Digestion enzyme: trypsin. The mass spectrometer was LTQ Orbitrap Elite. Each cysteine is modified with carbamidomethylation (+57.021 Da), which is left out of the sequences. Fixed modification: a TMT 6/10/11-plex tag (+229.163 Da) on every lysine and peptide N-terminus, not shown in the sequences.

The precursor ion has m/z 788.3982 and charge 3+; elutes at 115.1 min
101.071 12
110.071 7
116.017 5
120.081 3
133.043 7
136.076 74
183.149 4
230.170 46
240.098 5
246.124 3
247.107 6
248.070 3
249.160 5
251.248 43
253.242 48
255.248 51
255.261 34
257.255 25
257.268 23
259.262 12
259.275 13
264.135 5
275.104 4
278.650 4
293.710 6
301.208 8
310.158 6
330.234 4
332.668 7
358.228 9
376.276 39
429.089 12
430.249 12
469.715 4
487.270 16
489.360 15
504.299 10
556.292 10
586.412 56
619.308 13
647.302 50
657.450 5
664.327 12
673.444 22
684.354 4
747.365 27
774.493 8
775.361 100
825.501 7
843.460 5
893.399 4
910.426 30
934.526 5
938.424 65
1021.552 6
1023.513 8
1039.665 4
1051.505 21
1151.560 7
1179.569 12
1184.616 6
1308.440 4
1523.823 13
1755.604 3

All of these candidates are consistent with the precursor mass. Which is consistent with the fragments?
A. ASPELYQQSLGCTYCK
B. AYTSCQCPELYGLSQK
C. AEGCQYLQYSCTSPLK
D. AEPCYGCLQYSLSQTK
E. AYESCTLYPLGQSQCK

Answer: C (AEGCQYLQYSCTSPLK). b and y ions matched to peaks: 2 for A, 2 for B, 17 for C, 3 for D and 3 for E.

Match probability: 99%
Matched peaks:
y1	376.28
y2	489.36
y3	586.41
y3^2+	293.71
y4	673.44
y5	774.49
y6	934.53
y7	1021.55
y8	1184.62
b1	301.21
b2	430.25
b3	487.27
b4	647.30
b5	775.36
b6	938.42
b7	1051.51
b8	1179.57
a4	619.31
a5	747.37
a6	910.43
a7	1023.51
internal SC	248.07
imm(Q)	101.07
imm(C(cam))	133.04
imm(Y)	136.08
whole tag	230.17